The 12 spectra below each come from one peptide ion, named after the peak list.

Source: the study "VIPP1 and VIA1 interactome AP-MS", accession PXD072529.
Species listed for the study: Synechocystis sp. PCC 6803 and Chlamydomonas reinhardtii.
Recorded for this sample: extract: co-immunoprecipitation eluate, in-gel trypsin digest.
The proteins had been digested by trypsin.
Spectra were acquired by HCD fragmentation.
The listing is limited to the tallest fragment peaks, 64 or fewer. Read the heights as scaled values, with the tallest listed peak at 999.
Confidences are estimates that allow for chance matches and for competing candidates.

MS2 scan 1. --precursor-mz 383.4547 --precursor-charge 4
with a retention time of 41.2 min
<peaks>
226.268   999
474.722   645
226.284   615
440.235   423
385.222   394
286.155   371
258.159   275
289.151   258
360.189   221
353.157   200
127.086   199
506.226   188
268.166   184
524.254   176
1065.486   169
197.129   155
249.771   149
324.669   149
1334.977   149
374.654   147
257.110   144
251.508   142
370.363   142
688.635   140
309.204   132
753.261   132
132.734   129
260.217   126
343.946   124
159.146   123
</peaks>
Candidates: {"VWVVVGGDAAHHAGR": 0.99}
Molecular formula: C68H103N23O18
Intensity explained: 39%
Source protein: SAP domain-containing protein (CHLRE_15g635650v5, A0A0M5MUP5)
Species: Chlamydomonas reinhardtii
Order taken from the database: V1-W2, G6-D8, H12-R15
Assigned peaks:
a2 258.16
b2 286.16
y5++ 289.15
y6++ 324.67
y7++ 360.19
b3 385.22
y4 440.24
y10++ 474.72
y11++ 524.25

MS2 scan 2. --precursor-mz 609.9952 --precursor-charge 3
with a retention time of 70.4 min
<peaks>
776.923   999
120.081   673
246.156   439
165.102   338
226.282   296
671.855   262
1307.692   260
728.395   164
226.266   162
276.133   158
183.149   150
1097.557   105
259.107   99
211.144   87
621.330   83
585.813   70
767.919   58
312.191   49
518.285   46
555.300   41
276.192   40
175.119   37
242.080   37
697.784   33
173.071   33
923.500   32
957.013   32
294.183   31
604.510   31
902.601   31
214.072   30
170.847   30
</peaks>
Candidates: {"FQPLTATELAAARPDAR": 0.90}
Molecular formula: C80H130N24O25
Intensity explained: 69%
Source protein: Uncharacterized protein (CHLRE_02g088050v5, A0A2K3E136)
Species: Chlamydomonas reinhardtii
Order taken from the database: F1-Q2, T7-D15
Assigned peaks:
imm. F 120.08
y1 175.12
internal PL-CO 183.15
internal PL 211.14
y2 246.16
b2-NH3 259.11
b2 276.13
internal PLT 312.19
y15+++ 518.29
y11++ 585.81
y12++ 621.33
y13++ 671.86
y14++ 728.40
y15-H2O++ 767.92
y15++ 776.92
y9-NH3 923.50

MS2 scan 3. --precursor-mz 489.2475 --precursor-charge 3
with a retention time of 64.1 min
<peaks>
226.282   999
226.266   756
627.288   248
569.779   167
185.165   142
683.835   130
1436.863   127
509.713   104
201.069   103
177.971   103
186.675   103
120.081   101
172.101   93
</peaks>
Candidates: {"VLDSTFEDDLRR": 0.90}
Molecular formula: C62H100N18O23
Intensity explained: 25%
Source protein: DEAD box RNA helicase (CHLRE_16g683500v5, A0A2K3CUX2)
Species: Chlamydomonas reinhardtii
Order taken from the database: S4-R12
Assigned peaks:
imm. F 120.08
a2 185.17
y9++ 569.78
y10++ 627.29
y11++ 683.84

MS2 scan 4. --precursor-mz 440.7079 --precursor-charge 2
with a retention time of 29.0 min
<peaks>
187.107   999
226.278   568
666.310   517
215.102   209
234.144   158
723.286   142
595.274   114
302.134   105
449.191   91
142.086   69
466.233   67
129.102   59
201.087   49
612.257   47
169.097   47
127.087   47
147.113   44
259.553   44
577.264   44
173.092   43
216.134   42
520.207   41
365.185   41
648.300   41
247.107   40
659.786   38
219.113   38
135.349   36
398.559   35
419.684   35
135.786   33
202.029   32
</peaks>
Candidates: {"DVAETMSK": 0.99}
Molecular formula: C35H61N9O15S
Intensity explained: 65%
Source protein: Prohibitin (CHLRE_12g519350v5, A8J633)
Species: Chlamydomonas reinhardtii
Order taken from the database: D1-V2
Assigned peaks:
y1-H2O 129.10
y1 147.11
internal AE-CO 173.09
a2 187.11
internal AE 201.09
b2 215.10
y2-H2O 216.13
y2 234.14
internal AET 302.13
y3 365.19
y4 466.23
y5-H2O 577.26
y5 595.27
y6-H2O 648.30
y6 666.31

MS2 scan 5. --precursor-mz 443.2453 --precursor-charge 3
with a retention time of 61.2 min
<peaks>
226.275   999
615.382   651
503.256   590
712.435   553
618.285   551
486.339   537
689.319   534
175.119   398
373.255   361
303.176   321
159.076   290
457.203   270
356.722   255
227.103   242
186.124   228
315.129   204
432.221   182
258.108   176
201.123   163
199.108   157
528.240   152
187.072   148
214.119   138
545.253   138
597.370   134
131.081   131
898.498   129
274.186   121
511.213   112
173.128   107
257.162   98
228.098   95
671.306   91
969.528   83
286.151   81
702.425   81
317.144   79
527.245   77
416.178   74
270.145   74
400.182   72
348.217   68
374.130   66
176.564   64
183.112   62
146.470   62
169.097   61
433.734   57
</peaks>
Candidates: {"LSSAADAPEIVVR": 0.99}
Molecular formula: C57H98N16O20
Intensity explained: 41%
Source protein: Eukaryotic translation initiation factor 3 subunit 7 (CHLRE_05g242300v5, A0A2K3DSI2)
Species: Chlamydomonas reinhardtii
Order taken from the database: L1-S2, S3-A4
Assigned peaks:
a2 173.13
y1 175.12
b2-H2O 183.11
b2 201.12
y2-NH3 257.16
internal AAD 258.11
b3-H2O 270.15
y2 274.19
internal SSAA 317.14
y6++ 356.72
y3 373.26
y4 486.34
b6-H2O 527.25
b6 545.25
y5-H2O 597.37
y5 615.38
y6 712.44
y8 898.50
y9 969.53

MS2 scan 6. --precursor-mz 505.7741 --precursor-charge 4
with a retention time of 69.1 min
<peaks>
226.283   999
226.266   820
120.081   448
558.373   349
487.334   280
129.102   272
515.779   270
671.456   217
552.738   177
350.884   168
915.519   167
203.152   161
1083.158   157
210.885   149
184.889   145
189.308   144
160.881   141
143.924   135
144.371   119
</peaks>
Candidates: {"FKQLESGTVDDELAALKR": 0.90}
Molecular formula: C88H146N24O30
Intensity explained: 33%
Source protein: Chloroplast vesicle-inducing protein in plastids 1 (CHLRE_13g583550v5, Q66YD0)
Species: Chlamydomonas reinhardtii
Order taken from the database: F1-V9, D11-E12, A15-R18
Assigned peaks:
imm. F 120.08
y4 487.33
y9++ 515.78
y5 558.37
y6 671.46
y8 915.52

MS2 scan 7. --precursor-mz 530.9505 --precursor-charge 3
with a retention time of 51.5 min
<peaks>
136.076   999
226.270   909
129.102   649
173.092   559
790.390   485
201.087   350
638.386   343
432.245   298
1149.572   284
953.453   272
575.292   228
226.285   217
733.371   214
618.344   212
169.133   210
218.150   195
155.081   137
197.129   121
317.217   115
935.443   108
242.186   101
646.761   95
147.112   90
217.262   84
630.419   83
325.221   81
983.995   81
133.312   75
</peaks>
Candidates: {"AELKPVYGDSVDVAK": 0.99}
Molecular formula: C71H115N17O24
Intensity explained: 78%
Order taken from the database: A1-E2, L3-K4, P5-V6, S10-V11
Assigned peaks:
y1-H2O 129.10
imm. Y 136.08
y1 147.11
internal PV-CO 169.13
a2 173.09
internal PV 197.13
b2 201.09
y2 218.15
internal LK 242.19
y3 317.22
internal KPV 325.22
y4 432.25
y11++ 575.29
y6 618.34
b6 638.39
y7 733.37
y8 790.39
y9-H2O 935.44
y9 953.45
y11 1149.57

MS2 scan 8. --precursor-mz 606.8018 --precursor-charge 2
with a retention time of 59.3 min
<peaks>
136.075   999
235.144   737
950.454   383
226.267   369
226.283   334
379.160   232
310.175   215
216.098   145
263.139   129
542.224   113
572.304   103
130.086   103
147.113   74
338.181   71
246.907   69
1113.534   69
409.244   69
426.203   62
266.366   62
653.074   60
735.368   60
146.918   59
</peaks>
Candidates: {"VYTNYYVYK": 0.99}
Molecular formula: C60H81N11O16
Intensity explained: 77%
Order taken from the database: T3-N4
Assigned peaks:
y1-NH3 130.09
imm. Y 136.08
y1 147.11
internal TN 216.10
a2 235.14
b2 263.14
y2 310.18
internal YTN 379.16
y3 409.24
internal YYV 426.20
internal YTNY 542.22
y4 572.30
y5 735.37
y7 950.45
y8 1113.53

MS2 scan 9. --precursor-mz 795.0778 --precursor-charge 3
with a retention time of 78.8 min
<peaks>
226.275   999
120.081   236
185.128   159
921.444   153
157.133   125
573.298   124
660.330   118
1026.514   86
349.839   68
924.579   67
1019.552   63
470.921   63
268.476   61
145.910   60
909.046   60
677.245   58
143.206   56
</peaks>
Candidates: {"AIFPLGGNAANNHSIFVSPNTNK": 0.90}
Molecular formula: C106H163N31O32
Intensity explained: 42%
Source protein: DNA-directed RNA polymerase subunit beta'' (rpoC2, Q7PCJ6)
Species: Chlamydomonas reinhardtii
Order taken from the database: A1-I2, P4-L5, G6-S14, I15-V17, P19-K23
Assigned peaks:
imm. F 120.08
a2 157.13
b2 185.13
y5 573.30
y6 660.33
y18++ 921.44
y9 1019.55
y20++ 1026.51

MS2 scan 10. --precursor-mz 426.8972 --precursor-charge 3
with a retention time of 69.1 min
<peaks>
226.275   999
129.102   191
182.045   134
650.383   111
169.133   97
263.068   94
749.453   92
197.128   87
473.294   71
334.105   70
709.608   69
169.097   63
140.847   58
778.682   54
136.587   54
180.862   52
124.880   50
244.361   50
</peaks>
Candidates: {"DM(ox)APVVDFLKK": 0.90}
Molecular formula: C58H95N13O17S
Intensity explained: 26%
Source protein: Heat shock protein 90C (HSP90C, Q66T67)
Species: Chlamydomonas reinhardtii
Order taken from the database: D1-M2, P4-V5, D7-K11
Assigned peaks:
y1-H2O 129.10
b2 263.07
b3 334.11
y8++ 473.29
y5 650.38
y6 749.45

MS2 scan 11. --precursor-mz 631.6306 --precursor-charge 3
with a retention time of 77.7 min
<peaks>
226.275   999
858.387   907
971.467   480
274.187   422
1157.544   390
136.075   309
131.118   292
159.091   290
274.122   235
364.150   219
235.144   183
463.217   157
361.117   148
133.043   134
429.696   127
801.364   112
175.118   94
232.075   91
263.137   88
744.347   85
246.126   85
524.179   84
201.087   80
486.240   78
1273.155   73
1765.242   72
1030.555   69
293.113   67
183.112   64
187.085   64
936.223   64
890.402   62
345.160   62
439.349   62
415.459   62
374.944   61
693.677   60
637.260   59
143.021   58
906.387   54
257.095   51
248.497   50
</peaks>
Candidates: {"IC(cam)AEYVWIGGSMHDVR": 0.99}
Molecular formula: C83H125N23O24S2
Intensity explained: 70%
Order taken from the database: E4-Y5, S11-D14
Assigned peaks:
imm. C(cam) 133.04
imm. Y 136.08
imm. W 159.09
y1 175.12
internal AE 201.09
internal C(cam)A 232.08
internal YV-CO 235.14
a2 246.13
internal YV 263.14
b2 274.12
y2 274.19
internal EY 293.11
b3 345.16
internal C(cam)AE 361.12
internal AEY 364.15
y8++ 429.70
internal AEYV 463.22
y9++ 486.24
internal C(cam)AEY 524.18
b5 637.26
y6 744.35
y7 801.36
y8 858.39
y15++ 890.40
y9 971.47
y10 1157.54

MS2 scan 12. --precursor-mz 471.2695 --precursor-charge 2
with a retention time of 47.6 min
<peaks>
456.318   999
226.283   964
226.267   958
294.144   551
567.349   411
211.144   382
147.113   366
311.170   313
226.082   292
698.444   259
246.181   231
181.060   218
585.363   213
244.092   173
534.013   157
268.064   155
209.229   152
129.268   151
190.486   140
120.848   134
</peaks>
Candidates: {"ENIEPLVK": 0.99}
Molecular formula: C42H72N10O14
Intensity explained: 46%
Source protein: T-complex protein 1 subunit epsilon (CHLRE_03g156750v5, A8J7J2)
Species: Chlamydomonas reinhardtii
Order taken from the database: E1-N2, P5-L6
Assigned peaks:
y1 147.11
internal PL 211.14
b2-H2O 226.08
b2 244.09
y2 246.18
y4 456.32
y5-H2O 567.35
y5 585.36
y6 698.44